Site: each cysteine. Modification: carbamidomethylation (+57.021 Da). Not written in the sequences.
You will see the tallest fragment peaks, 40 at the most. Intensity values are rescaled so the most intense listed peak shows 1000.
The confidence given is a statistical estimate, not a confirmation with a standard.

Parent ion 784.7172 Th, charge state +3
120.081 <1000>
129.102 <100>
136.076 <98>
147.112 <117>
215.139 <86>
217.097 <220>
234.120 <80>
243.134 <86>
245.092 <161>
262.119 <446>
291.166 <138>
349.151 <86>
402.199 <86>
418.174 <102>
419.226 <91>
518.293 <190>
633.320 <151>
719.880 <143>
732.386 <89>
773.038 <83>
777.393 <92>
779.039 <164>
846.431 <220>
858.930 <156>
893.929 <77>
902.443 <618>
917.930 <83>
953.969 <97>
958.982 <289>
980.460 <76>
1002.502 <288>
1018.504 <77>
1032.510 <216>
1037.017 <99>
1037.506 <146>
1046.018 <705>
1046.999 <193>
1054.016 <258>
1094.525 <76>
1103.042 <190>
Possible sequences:
1. FNSSISYDRHLWNVDVQGSK (high, 99%)
Modified residues: none
Theoretical neutral mass: 2351.1295 Da
Precursor mass error: +0.1 ppm
Backbone bonds with an ion: 16 of 19
Neutral mass: 2351.130 Da
Residues the ladder does not order: R9-L11, G18-S19
Explained peaks:
120.081 <1000> imm(F)
129.102 <100> y1-H2O
136.076 <98> imm(Y)
147.112 <117> y1
215.139 <86> ?
217.097 <220> ?
234.120 <80> ?
243.134 <86> ?
245.092 <161> b2-NH3
262.119 <446> b2
291.166 <138> y3
349.151 <86> b3
402.199 <86> y4-NH3
418.174 <102> b4-H2O
419.226 <91> y4
518.293 <190> y5
633.320 <151> y6
719.880 <143> y12²⁺
732.386 <89> y7
773.038 <83> ?
777.393 <92> y13²⁺
779.039 <164> precursor-NH3³⁺
846.431 <220> y8
858.930 <156> y14²⁺
893.929 <77> y15-NH3²⁺
902.443 <618> y15²⁺
917.930 <83> b15²⁺
953.969 <97> ?
958.982 <289> y16²⁺
980.460 <76> ?
1002.502 <288> y17²⁺
1018.504 <77> ?
1032.510 <216> y9
1037.017 <99> y18-H2O²⁺
1037.506 <146> y18-NH3²⁺
1046.018 <705> y18²⁺
1046.999 <193> ?
1054.016 <258> ?
1094.525 <76> b19-H2O²⁺
1103.042 <190> y19²⁺

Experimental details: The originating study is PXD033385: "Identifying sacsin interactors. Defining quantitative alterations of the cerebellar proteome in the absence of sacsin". The study covers Homo sapiens and Mus musculus. Conditions of this sample: strain: C57BL/6; material: cerebellum; genotype: Sacs knockout; extract: whole tissue lysate (8 M urea); method: Orbitrap Exploris 480. The sample was digested using trypsin. The experiment used HCD for fragmentation.